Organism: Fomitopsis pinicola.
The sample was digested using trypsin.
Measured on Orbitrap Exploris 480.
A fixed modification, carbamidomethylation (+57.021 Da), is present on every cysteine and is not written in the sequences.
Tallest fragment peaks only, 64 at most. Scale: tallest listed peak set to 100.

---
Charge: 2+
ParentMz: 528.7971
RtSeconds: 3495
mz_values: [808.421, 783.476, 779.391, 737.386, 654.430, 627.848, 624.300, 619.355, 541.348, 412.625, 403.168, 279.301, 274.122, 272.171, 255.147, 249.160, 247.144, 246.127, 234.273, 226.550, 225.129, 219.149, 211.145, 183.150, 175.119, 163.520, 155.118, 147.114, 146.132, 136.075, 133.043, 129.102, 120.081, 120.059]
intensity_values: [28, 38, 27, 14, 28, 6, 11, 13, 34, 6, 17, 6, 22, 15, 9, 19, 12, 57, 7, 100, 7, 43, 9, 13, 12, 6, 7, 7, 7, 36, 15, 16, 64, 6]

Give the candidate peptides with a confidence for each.
CLEIGIVPR
ID confidence: confident, 99%
Alternatives: n/a

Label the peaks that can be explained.
a2 246.127
y7 783.476
y5 541.348
y6 654.430
b2 274.122
b3 403.168
y2 272.171
a1 133.043
y1 175.119
y2-NH3 255.147